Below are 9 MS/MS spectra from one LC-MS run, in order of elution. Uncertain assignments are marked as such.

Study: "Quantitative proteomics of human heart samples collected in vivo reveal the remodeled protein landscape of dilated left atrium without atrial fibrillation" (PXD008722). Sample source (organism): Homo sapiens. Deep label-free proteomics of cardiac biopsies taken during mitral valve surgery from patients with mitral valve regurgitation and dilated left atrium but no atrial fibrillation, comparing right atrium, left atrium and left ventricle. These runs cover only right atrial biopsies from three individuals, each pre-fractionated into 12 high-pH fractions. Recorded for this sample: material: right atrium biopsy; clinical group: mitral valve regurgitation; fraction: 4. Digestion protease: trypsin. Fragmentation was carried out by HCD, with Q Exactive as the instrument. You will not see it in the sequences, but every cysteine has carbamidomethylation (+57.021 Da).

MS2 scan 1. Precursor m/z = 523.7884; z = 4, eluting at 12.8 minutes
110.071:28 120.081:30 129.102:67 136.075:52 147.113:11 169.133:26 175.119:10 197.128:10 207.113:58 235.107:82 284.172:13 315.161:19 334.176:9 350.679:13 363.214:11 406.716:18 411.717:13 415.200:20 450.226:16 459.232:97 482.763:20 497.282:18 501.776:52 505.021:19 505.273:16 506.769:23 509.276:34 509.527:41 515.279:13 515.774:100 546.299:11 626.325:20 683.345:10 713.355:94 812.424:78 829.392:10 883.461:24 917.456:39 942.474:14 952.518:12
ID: unidentified

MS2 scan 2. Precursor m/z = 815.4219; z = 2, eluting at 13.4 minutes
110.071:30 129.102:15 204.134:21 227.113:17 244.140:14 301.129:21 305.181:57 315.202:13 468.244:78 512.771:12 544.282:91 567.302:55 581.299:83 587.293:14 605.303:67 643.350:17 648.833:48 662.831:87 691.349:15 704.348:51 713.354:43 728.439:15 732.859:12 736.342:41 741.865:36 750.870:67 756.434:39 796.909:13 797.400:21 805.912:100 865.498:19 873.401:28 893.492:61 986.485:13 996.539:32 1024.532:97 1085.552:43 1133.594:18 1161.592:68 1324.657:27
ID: SRKGDVLHMHYTGK as its M+1 isotope
How sure: firm
Mods: none | Molecular formula: C70H113N23O20S | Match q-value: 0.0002 | Order not fixed by the main ion series: S1-R2, K3-D5
Peaks accounted for:
110.071  Imm-H
129.102  y1-H2O
204.134  y2
227.113  b2-NH3
244.140  b2
301.129  internal HY
305.181  y3
468.244  y4
512.771  b9^2+
544.282  b5
581.299  b10^2+
587.293  y5-H2O
605.303  y5
643.350  b6
662.831  b11^2+
704.348  b12-H2O^2+
713.354  b12^2+
728.439  a7
732.859  b13-H2O^2+
736.342  y6
741.865  b13^2+
756.434  b7
805.912  prec-H2O^2+
865.498  a8
873.401  y7
893.492  b8
986.485  y8
996.539  a9
1024.532  b9
1085.552  y9
1133.594  a10
1161.592  b10
1324.657  b11

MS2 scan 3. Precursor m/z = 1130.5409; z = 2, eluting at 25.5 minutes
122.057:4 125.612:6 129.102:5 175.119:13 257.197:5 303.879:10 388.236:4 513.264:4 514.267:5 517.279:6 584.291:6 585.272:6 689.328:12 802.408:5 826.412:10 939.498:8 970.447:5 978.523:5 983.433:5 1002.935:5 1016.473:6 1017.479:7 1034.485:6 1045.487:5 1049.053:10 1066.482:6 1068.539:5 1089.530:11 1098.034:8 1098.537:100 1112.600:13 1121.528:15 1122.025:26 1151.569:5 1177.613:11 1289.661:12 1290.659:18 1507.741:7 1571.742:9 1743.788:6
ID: KKMEGDLNEM[Oxidation]EIQLSHAN[Deamidated]R
How sure: good
Not ruled out: KKMEGDLNEM[Oxidation]EIQ[Deamidated]LSHANR - speculative
Mods: oxidation on M10 and deamidation on N18 | Molecular formula: C92H154N28O34S2 | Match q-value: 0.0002 | Order not fixed by the main ion series: G5-D6, N8-E9, Q13-L14, S15-N18
Peaks accounted for for the leading candidate:
175.119  y1
257.197  b2
388.236  b3
517.279  b4
585.272  y5
689.328  b6
802.408  b7
826.412  y7
939.498  y8
1034.485  y18-CH4SO^2+
1045.487  b9
1066.482  y18^2+
1068.539  y9
1098.537  prec-CH4SO^2+
1121.528  prec-H2O^2+
1122.025  prec-NH3^2+
1151.569  y10-CH4SO
1507.741  y13-CH4SO
1571.742  y13
1743.788  y15

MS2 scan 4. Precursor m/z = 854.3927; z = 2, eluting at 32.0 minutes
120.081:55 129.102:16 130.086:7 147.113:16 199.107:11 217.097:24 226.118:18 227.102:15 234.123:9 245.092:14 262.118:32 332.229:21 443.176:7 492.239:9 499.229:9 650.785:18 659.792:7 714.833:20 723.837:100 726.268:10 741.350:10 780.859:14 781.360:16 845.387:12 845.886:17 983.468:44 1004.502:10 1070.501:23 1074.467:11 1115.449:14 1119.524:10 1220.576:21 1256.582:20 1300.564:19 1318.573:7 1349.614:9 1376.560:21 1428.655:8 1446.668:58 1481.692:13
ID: no reliable match

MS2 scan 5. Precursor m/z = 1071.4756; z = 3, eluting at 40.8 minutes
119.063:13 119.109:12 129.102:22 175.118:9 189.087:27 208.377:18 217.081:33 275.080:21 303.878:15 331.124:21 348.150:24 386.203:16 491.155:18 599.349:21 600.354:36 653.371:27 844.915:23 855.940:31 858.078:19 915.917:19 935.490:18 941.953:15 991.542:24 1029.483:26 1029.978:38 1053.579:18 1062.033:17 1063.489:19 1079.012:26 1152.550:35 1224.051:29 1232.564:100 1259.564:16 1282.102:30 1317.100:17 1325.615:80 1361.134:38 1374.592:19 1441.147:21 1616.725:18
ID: SENCASVCFVNLDVNKDECSTEHLQQK as its M+1 isotope
How sure: firm
Mods: only the fixed ones | Molecular formula: C130H207N39O50S3 | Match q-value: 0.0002 | Order not fixed by the main ion series: S1-E2, N11-L12, D13-V14, N15-K16, E18-E22, H23-K27
Peaks accounted for:
129.102  y1-H2O
189.087  a2
217.081  b2
275.080  internal NC
331.124  b3
386.203  y3-NH3
491.155  b4
653.371  y5
915.917  y15^2+
1029.483  y17^2+
1029.978  y17^2+ isotope
1079.012  y18^2+
1152.550  y19^2+
1224.051  y20-NH3^2+
1232.564  y20^2+
1259.564  y10
1282.102  y21^2+
1317.100  y22-NH3^2+
1325.615  y22^2+
1361.134  y23^2+
1374.592  y11
1441.147  y24^2+
1616.725  y13

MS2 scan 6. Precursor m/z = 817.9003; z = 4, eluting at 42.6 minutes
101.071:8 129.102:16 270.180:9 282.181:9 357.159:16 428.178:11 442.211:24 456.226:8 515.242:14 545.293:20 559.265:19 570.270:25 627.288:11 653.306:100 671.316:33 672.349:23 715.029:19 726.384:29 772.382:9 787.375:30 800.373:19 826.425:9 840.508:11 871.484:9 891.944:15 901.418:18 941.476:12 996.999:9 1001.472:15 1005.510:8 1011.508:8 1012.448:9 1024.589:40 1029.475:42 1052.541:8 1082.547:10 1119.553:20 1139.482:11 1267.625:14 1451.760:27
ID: MREAALN[Deamidated]NQPMQVMAEPSNEPSPALFHKK as its M+2 isotope
How sure: good
Mods: deamidation on N7 | Molecular formula: C140H224N40O44S3 | Order not fixed by the main ion series: M1-A5, P10-M11, A15-E16, P17-E20, P21-S22, P23-K29
Peaks accounted for:
101.071  Imm-Q
129.102  y1-H2O
282.181  internal PAL
357.159  internal QPM
428.178  internal EPSN
442.211  b8-H2O^2+
456.226  internal PMQV
515.242  b9^2+
559.265  b5
672.349  b6
726.384  y13^2+
787.375  b7
826.425  y15^2+
840.508  y7
891.944  y16^2+
901.418  b8
941.476  y17^2+
996.999  y18-NH3^2+
1005.510  y18^2+
1012.448  b9-NH3
1024.589  y9
1029.475  b9
1119.553  y20^2+
1451.760  y13

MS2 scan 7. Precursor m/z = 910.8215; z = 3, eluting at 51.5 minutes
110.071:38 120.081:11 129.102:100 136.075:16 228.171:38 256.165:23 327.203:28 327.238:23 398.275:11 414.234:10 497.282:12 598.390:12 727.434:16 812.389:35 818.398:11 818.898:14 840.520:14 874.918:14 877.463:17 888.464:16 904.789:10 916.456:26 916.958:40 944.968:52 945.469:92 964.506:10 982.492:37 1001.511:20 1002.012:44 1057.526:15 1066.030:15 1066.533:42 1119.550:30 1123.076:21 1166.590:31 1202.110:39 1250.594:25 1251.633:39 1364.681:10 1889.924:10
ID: VKVASIEIGPVSGQIMHAVGEEGGHVK as its M+2 isotope
How sure: firm
Mods: none | Molecular formula: C119H198N34O37S | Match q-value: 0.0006 | Order not fixed by the main ion series: V1-K2, S5-I6, P10-V11, S12-I15, A18-V19, G20-E22, G23-K27
Peaks accounted for:
110.071  Imm-H
129.102  y1-H2O
228.171  b2
327.238  b3
398.275  b4
497.282  y5
598.390  b6
727.434  b7
812.389  y8
818.398  y16^2+
818.898  y16^2+ isotope
840.520  b8
916.456  y18^2+
916.958  y18^2+ isotope
944.968  y19^2+
945.469  y19^2+ isotope
982.492  y10
1001.511  y20^2+
1002.012  y20^2+ isotope
1057.526  y21-NH3^2+
1066.030  y21^2+
1066.533  y21^2+ isotope
1119.550  y11
1250.594  y12

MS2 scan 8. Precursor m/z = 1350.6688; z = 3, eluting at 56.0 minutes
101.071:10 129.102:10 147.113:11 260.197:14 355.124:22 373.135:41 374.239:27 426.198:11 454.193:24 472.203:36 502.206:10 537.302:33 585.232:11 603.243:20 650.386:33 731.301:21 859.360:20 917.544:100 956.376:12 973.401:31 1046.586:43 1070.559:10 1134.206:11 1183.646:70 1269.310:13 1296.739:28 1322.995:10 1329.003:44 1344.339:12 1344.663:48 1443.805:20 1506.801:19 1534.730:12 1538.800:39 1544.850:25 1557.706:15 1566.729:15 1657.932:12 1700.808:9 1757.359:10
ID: EDQVMQQNPPKFDKIEDM[Oxidation]AMLTFLHEPAVLYNLK as its M+1 isotope
How sure: tentative
Not ruled out: EDQVMQQNPPKFDKIEDMAM[Oxidation]LTFLHEPAVLYNLK as its M+1 isotope - tentative
Peaks accounted for for the leading candidate:
101.071  Imm-Q
129.102  y1-H2O
147.113  y1
260.197  y2
355.124  b3-H2O
373.135  b3
374.239  y3
454.193  b4-H2O
472.203  b4
502.206  internal MQQN
537.302  y4
585.232  b5-H2O
603.243  b5
650.386  y5
731.301  b6
859.360  b7
917.544  y8
956.376  b8-NH3
973.401  b8
1046.586  y9
1183.646  y10
1296.739  y11
1329.003  prec-CH4SO^3+
1344.339  prec-H2O^3+
1344.663  prec-NH3^3+
1443.805  y12
1506.801  y26-CH4SO^2+
1538.800  y26^2+
1544.850  y13
1557.706  b13
1566.729  b26^2+
1657.932  y14

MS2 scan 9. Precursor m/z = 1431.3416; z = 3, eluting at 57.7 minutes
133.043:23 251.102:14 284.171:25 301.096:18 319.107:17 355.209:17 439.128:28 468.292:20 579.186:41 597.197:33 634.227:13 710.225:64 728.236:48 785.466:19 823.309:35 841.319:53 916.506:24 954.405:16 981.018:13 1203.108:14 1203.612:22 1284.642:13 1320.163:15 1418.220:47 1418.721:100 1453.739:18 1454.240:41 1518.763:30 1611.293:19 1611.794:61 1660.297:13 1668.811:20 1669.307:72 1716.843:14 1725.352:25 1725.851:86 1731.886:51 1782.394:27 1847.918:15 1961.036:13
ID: DYCGTMIIDGEEAPVAYTLDDTKPEGNYAAIMGFILAHK as its M+2 isotope
How sure: good
Mods: only the fixed ones | Molecular formula: C190H289N45O62S3 | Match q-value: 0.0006 | Order not fixed by the main ion series: D1-C3, G4-T5, G10-E12, P14-V15, T18-D21, T22-K23, P24-I31, G33-I35, H38-K39
Peaks accounted for:
133.043  Imm-C(cam)
251.102  a2
284.171  y2
301.096  internal CGT-H2O
319.107  internal CGT
355.209  y3
439.128  b3
468.292  y4
579.186  b5-H2O
597.197  b5
710.225  b6-H2O
728.236  b6
785.466  y7
823.309  b7-H2O
841.319  b7
916.506  y8
954.405  b8
981.018  y18^2+
1203.108  y22^2+
1203.612  y22^2+ isotope
1284.642  y23^2+
1320.163  y24^2+
1418.220  y26^2+
1418.721  y26^2+ isotope
1453.739  y27^2+
1454.240  y27^2+ isotope
1611.293  y30^2+
1611.794  y30^2+ isotope
1660.297  y31-NH3^2+
1668.811  y31^2+
1669.307  y31^2+ isotope
1716.843  y32-NH3^2+
1725.352  y32^2+
1725.851  y32^2+ isotope
1731.886  y16
1961.036  y18